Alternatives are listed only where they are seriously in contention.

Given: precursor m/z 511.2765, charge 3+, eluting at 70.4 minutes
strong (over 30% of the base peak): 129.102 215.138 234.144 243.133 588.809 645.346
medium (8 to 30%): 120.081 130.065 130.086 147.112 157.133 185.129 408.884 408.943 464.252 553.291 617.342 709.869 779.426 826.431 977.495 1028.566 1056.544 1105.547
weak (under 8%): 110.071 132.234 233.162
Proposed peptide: LELAQELRDMVSK - 0.99
Molecular formula: C65H114N18O22S; Mass error: +0.1 ppm; Intensity explained: 80%; Cleavages seen: 8 of 12; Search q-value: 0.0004; Source protein: Cullin-7 (Cul7, Q8VE73); Protein positions: 745-757; Taxon: Mus musculus; Observed mass: 1530.808 Da; Residues whose order the peaks leave open: E6-D9, M10-V11
Labelled peaks:
a2 215.138
y11++ 645.346
b2 243.133
y2 234.144
y1-H2O 129.102
y10++ 588.809
y12++ 709.869
y1 147.112
b7-H2O 779.426
y8 977.495
internal LA-CO 157.133
y1-NH3 130.086
y9++ 553.291
y9 1105.547
y4 464.252
internal LA 185.129

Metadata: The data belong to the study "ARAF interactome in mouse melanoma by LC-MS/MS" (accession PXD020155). Origin (species): Mus musculus. Experimental condition: strain: NRAS-mutated mouse melanoma cells; material: cultured melanoma cells; medium: HAM F-12 with 10% fetal bovine serum; extract: anti-ARAF immunoprecipitation, on-bead tryptic digest. The digesting enzyme was trypsin. Instrument = Q Exactive HF-X; fragmentation = HCD.